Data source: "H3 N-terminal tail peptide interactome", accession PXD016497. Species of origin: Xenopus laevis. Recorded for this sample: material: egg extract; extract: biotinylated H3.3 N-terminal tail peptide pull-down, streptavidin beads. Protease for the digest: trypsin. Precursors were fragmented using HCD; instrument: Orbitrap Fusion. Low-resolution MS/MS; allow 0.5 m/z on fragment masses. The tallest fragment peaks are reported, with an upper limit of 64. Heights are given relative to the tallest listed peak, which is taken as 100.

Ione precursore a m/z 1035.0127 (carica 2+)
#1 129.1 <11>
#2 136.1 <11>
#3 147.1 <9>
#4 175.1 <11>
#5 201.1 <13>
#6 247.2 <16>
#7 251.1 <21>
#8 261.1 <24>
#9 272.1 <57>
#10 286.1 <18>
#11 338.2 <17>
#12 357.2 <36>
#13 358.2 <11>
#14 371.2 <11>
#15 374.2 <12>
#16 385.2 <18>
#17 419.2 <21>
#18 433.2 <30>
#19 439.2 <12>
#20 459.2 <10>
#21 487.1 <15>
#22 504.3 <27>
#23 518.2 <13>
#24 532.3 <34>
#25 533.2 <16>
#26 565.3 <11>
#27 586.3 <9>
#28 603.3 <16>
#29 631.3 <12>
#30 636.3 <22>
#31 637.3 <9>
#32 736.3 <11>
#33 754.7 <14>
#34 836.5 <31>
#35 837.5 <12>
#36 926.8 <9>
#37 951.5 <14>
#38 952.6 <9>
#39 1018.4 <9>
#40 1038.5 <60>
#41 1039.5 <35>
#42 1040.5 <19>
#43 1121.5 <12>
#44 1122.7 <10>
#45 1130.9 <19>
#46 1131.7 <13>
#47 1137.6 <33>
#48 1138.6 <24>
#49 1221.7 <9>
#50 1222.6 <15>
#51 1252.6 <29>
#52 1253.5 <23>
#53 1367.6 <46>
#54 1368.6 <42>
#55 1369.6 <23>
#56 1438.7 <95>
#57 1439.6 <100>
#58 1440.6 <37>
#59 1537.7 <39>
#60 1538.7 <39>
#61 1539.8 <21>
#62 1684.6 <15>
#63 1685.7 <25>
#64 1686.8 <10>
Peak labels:
mz,ion
175.1,y1
338.2,y2
565.3,y4
636.3,y5
836.5,y7
951.5,y8
1038.5,y9
1137.6,y10
1252.6,y11
1367.6,y12
1438.7,y13
1537.7,y14
272.1,b3
385.2,b4
532.3,b5
631.3,b6
433.2,y3-H2O
129.1,a2
357.2,a4
504.3,a5
603.3,a6
136.1,immonium Y
533.2,b5 isotope
637.3,y5 isotope
837.5,y7 isotope
952.6,y8 isotope
1039.5,y9 isotope
1138.6,y10 isotope
1253.5,y11 isotope
1368.6,y12 isotope
1439.6,y13 isotope
1538.7,y14 isotope
Peptide call: VGDIFVADDVSDTVANIYR
Certainty: 0.99
Modified residues: none | Chemical formula: C91H141N23O32 | Theoretical neutral mass: 2068.0113 Da | Precursor mass error: -0.2 ppm | Backbone bonds with an ion: 14 of 18